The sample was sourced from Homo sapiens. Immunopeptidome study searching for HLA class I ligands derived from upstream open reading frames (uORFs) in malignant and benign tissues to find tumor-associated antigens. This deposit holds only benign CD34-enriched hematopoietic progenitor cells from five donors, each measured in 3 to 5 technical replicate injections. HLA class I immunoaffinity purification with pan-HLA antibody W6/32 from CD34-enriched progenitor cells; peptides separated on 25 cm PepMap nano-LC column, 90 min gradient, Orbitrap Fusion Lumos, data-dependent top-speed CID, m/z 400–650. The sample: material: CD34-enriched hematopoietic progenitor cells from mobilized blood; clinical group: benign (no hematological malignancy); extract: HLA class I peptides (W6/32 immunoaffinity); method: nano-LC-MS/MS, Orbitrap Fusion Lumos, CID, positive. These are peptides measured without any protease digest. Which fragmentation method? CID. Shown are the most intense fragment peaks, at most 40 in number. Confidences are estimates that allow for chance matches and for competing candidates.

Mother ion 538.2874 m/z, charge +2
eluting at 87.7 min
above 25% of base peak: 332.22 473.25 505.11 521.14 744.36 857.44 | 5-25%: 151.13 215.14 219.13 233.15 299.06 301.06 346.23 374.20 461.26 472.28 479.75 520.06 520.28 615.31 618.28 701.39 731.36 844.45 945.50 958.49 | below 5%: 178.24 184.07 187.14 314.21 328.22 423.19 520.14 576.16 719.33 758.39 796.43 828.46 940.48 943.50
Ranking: {"WLSDLEITV": "near certain"}
Modified residues: none | Elemental formula: C50H78N10O16 | Precursor mass error: +0.5 ppm | Matched intensity: 46% | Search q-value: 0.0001 | From protein: Kelch-like protein 11 (KLHL11, Q9NVR0) | Location: 252-260 | Protein's organism: Homo sapiens | Precursor neutral mass: 1074.560 Da | Order not shown by the fragments: W1-L5
Labelled peaks: 187.14 [IT-CO internal]; 215.14 [IT internal]; 219.13 [y(2)]; 314.21 [y(3)-H2O]; 332.22 [y(3)]; 461.26 [y(4)]; 615.31 [b(5)]; 744.36 [b(6)]; 758.39 [y(7)-H2O]; 857.44 [b(7)]; 940.48 [b(8)-H2O]; 958.49 [b(8)]
Likely co-fragmented peptide: IM[Oxidation]EDIILTL, 2+, precursor 538.80. Ions: 233.15 [y(2)]; 346.23 [y(3)]; 618.28 [b(5)]; 731.36 [b(6)]; 844.45 [b(7)]; 945.50 [b(8)]